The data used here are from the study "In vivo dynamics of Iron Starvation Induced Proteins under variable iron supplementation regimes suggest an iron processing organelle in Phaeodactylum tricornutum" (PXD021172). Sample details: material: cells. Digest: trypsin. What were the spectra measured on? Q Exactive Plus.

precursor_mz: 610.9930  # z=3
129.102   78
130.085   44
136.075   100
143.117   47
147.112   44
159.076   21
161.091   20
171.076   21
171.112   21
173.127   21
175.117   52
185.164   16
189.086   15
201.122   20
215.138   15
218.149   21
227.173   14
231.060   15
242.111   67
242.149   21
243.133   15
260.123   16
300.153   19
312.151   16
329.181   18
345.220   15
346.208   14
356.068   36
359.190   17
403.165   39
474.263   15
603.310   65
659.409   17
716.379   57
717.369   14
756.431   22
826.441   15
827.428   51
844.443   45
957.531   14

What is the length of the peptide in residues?
Peptide length = 16 residues.

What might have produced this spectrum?
STAVLEC[Carbamidomethyl]LLQLEQQAK
P(correct): 99%

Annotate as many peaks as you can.
- 129.102: y1-H2O
- 130.085: y1-NH3
- 143.117: internal-AV-CO
- 147.112: y1
- 161.091: a2
- 171.076: b2-H2O
- 171.112: internal-AV
- 189.086: b2
- 201.122: y2-NH3
- 215.138: internal-LE-CO
- 218.149: y2
- 227.173: internal-LL
- 242.111: b3-H2O
- 242.149: internal-LQ
- 243.133: internal-LE
- 260.123: b3
- 329.181: y3-NH3
- 346.208: y3
- 359.190: b4
- 403.165: internal-LEC[Carbamidomethyl]
- 474.263: y4
- 603.310: y5
- 826.441: y7-H2O
- 827.428: y7-NH3
- 844.443: y7
- 957.531: y8

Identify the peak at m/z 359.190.
m/z 359.190 is due to b4, that is, the first 4 residues (STAV), charge 1+.

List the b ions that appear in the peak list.
b2, b3 and b4.

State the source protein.
Transmembrane protein (PTTT1_LOCUS52341, A0A8J9SJJ0), residues 206 to 221.

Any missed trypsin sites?
Missed cleavages: none.